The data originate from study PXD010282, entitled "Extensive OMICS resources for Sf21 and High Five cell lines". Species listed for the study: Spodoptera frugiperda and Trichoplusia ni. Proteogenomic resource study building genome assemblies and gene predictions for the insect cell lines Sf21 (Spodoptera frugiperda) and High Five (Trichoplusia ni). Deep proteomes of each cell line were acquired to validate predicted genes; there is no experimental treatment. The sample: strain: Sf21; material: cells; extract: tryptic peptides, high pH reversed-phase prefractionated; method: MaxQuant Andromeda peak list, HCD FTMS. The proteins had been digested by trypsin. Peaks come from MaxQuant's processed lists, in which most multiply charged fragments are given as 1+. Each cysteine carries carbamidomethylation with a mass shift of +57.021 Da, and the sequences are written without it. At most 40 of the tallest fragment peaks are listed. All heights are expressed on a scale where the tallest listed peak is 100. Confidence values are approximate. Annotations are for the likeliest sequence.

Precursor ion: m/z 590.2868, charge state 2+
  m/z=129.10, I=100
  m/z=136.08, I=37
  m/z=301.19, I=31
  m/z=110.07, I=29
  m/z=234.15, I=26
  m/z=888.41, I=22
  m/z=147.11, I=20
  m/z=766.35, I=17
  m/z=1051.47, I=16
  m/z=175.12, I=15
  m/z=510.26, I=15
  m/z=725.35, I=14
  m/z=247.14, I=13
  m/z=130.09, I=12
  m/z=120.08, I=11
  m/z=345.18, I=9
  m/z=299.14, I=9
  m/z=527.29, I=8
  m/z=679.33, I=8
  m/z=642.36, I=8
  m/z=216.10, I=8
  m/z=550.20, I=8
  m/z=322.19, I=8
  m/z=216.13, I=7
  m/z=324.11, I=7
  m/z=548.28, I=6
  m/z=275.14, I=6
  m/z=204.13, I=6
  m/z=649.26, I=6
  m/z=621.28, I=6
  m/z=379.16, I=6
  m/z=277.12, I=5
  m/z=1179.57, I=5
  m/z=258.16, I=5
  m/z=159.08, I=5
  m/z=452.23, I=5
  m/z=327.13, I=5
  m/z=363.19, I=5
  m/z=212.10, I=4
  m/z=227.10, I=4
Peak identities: Imm-F 120.08; y1-H2O+ 129.10; y1-NH3+ 130.09; Imm-Y 136.08; y1+ 147.11; y2-H2O+ 216.13; y2+ 234.15; b2-NH3+ 275.14; y3-H2O+ 345.18; y3+ 363.19; YSQ internal 379.16; y4+ 510.26; y5-NH3+ 621.28; y6+ 725.35; y7+ 888.41; y8+ 1051.47; prec+ 1179.57
Candidate: KYYSQFESK
Posterior probability: 0.99
Not ruled out: -
Molecular formula: C55H78N12O17
Theoretical neutral mass: 1178.5608 Da
Precursor mass error: -1.5 ppm
Backbone bonds with an ion: 7 of 8
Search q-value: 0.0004
Residues whose order the peaks leave open: S4-Q5